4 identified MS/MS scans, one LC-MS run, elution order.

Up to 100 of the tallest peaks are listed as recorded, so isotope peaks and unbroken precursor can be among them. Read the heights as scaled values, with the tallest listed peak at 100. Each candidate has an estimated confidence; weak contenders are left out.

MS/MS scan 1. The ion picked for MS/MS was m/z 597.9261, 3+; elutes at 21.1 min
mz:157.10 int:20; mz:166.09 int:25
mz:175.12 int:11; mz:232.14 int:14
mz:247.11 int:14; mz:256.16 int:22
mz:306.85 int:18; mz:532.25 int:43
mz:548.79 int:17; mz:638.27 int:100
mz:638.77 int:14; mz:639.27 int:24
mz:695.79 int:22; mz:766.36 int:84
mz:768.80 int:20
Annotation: b2 157.10; y1 175.12; y2 232.14; VM(ox) internal 247.11; b3 256.16; y6 532.25; y12 2+ 638.27; y12 2+ M+1 638.77; y8 766.36; y14 2+ 768.80
Candidates, best first:
* GVVM(ox)NPC(cam)DHPHGGGEGR, probability 90%
Molecular formula: C71H110N26O25S2 | Theoretical neutral mass: 1790.7577 Da | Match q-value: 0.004

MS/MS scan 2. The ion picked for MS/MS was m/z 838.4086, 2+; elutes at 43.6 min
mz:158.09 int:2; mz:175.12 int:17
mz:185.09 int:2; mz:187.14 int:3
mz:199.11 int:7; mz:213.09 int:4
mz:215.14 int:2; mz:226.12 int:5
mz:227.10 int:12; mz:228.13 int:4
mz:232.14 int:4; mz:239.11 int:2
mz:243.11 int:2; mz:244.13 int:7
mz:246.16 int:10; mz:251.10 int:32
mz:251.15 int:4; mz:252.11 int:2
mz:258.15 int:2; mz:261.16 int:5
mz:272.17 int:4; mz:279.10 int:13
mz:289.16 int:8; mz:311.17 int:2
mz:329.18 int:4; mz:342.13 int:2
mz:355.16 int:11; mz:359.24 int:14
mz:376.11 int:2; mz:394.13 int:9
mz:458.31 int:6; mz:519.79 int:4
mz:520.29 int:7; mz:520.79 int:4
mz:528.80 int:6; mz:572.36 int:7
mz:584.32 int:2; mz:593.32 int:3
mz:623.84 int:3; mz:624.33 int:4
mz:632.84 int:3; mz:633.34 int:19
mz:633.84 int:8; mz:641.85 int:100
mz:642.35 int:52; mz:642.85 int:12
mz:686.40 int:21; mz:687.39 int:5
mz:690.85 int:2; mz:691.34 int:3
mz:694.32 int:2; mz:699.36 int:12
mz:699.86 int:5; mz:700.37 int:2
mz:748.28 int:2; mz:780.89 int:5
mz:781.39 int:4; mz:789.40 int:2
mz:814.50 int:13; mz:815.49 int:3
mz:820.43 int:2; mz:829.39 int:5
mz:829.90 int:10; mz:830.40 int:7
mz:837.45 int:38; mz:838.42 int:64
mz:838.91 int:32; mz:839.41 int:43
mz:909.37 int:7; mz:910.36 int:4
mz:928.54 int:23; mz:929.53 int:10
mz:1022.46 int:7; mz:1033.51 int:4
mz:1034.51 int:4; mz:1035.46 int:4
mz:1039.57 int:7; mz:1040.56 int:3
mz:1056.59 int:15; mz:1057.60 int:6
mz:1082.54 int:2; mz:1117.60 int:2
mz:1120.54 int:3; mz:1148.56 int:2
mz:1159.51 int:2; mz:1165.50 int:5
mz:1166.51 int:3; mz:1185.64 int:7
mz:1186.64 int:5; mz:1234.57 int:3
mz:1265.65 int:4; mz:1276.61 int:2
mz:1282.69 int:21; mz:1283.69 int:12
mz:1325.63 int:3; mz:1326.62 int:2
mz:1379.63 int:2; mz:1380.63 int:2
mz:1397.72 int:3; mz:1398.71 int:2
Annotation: y1-NH3 158.09; y1 175.12; DP-CO internal 185.09; PE-CO internal 199.11; DP internal 213.09; PE internal 227.10; QN internal 243.11; y2 246.16; a2 251.10; a2 M+1 252.11; b2 279.10; DPE internal 342.13; PEQ internal 355.16; y3 359.24; b3-H2O 376.11; b3 394.13; y4 458.31; y9-NH3 2+ 520.29; y9-NH3 2+ M+1 520.79; y9 2+ 528.80; y5 572.36; y10-H2O 2+ 584.32; y10 2+ 593.32; y11-H2O 2+ 632.84; y11-NH3 2+ 633.34; y11-NH3 2+ M+1 633.84; y11 2+ 641.85; y11 2+ M+1 642.35; y11 2+ M+2 642.85; y6 686.40; y12-NH3 2+ 690.85; y12 2+ 699.36; y12 2+ M+1 699.86; b6 748.28; y13 2+ 780.89; y13 2+ M+1 781.39; y7 814.50; prec-NH3 2+ 829.90; prec-NH3 2+ M+1 830.40; y8 928.54; y8 M+1 929.53; y9-NH3 1039.57; y9 1056.59; y9 M+1 1057.60; y10 1185.64; y10 M+1 1186.64; y11 1282.69; y11 M+1 1283.69; y12 1397.72; y12 M+1 1398.71
Candidates, best first:
* DYDPEQNKNNVLAR, probability 99%
Molecular formula: C70H110N22O26 | Theoretical neutral mass: 1674.7962 Da | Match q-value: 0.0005

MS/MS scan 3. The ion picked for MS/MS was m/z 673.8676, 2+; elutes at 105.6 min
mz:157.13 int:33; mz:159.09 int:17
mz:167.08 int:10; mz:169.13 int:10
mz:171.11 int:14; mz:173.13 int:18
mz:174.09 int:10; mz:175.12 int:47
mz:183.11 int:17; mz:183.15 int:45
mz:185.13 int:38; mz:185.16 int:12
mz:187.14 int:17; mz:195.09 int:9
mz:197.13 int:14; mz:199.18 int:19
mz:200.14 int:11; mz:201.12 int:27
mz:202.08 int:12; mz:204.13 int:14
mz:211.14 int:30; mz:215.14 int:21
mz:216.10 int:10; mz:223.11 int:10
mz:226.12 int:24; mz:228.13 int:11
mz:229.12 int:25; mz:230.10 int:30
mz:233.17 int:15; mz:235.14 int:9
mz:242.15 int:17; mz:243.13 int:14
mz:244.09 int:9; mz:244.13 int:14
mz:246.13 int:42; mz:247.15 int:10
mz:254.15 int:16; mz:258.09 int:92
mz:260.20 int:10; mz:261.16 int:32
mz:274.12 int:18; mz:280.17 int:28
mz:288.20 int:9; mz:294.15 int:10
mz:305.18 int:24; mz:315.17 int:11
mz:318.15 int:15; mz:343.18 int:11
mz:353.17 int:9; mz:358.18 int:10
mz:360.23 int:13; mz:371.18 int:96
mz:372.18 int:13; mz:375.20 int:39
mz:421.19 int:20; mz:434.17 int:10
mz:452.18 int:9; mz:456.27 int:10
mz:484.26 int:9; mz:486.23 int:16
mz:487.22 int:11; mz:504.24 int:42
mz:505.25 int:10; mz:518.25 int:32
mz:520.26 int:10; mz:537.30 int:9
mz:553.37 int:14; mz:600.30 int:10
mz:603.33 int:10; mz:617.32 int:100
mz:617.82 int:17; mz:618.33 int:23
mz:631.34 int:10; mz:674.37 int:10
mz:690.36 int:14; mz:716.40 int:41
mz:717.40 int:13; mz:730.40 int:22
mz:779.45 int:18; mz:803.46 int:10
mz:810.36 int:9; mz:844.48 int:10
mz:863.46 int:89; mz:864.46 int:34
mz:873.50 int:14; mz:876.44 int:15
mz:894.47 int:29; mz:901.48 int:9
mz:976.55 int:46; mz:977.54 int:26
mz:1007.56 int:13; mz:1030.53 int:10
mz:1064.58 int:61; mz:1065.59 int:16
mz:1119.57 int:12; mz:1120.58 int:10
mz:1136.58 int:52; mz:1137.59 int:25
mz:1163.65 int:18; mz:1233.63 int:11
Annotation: a2 183.15; b2 211.14; y2-NH3 244.13; y2 261.16; a3 343.18; b3-H2O 353.17; IFV internal 360.23; b3 371.18; b3 M+1 372.18; y3 375.20; C(cam)IF internal 421.19; a4 456.27; b4 484.26; y4-H2O 486.23; y4-NH3 487.22; y4 504.24; y4 M+1 505.25; PC(cam)IF internal 518.25; C(cam)IFV internal 520.26; y5-NH3 600.30; a5 603.33; PC(cam)IFV internal 617.32; b5 631.34; y6 716.40; y6 M+1 717.40; b6 730.40; y7 863.46; y7 M+1 864.46; y8 976.55; y9 1136.58; y9 M+1 1137.59; y10 1233.63
Candidates, best first:
* LPC(cam)IFVIENNK, probability 99%
Molecular formula: C61H99N15O17S | Theoretical neutral mass: 1345.7064 Da | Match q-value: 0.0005

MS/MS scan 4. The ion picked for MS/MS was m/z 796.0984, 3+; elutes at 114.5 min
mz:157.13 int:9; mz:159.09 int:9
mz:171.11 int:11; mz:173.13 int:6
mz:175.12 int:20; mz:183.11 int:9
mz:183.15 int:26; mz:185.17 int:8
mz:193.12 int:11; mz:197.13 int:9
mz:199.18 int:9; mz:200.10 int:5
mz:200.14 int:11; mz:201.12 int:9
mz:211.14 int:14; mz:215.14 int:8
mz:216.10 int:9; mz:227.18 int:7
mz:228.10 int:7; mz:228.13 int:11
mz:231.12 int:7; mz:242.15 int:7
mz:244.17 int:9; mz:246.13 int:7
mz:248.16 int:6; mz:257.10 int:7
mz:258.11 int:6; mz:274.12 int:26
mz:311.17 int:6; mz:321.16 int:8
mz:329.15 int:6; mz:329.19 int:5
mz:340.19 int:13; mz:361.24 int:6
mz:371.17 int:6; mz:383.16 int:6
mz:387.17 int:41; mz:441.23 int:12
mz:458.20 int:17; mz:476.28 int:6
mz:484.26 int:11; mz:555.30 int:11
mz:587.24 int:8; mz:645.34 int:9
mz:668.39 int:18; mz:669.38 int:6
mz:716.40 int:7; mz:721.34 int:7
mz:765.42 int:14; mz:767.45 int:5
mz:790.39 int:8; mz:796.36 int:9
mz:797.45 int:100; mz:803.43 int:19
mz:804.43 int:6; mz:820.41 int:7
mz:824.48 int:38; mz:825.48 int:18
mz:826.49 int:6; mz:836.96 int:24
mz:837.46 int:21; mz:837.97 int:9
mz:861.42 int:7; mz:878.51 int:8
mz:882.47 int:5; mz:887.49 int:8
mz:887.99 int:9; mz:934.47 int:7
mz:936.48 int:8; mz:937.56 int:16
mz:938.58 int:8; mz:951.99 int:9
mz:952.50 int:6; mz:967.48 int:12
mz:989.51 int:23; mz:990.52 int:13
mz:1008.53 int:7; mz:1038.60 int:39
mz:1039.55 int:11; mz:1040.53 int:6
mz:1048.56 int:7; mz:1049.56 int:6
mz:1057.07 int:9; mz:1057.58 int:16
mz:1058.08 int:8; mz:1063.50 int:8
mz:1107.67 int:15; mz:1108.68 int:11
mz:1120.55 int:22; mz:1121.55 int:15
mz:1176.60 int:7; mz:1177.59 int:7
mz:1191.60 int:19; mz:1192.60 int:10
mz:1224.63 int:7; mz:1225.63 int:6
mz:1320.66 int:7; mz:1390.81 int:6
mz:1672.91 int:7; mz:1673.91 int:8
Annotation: y1 175.12; AGL internal 242.15; a2 246.13; b2 274.12; PIE internal 340.19; b3 371.17; PIET internal 441.23; b4 484.26; y5 555.30; y6 668.39; y7 767.45; y8 824.48; y8 M+1 825.48; y17 2+ 836.96; y17 2+ M+1 837.46; y17 2+ M+2 837.97; y18 2+ 887.49; y18 2+ M+1 887.99; y9 937.56; y19 2+ 951.99; y19 2+ M+1 952.50; y20 2+ 1008.53; y21-NH3 2+ 1048.56; y21 2+ 1057.07; y21 2+ M+1 1057.58; y21 2+ M+2 1058.08; y11 1107.67; y11 M+1 1108.68; y17 1672.91; y17 M+1 1673.91
Candidates, best first:
* IC(cam)PIETPEGPNAGLIGVLATHAR, probability 99%
Molecular formula: C104H172N30O32S | Theoretical neutral mass: 2385.2475 Da | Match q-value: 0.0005

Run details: Peptides were produced with trypsin as the protease. The peptides were measured on Q Exactive.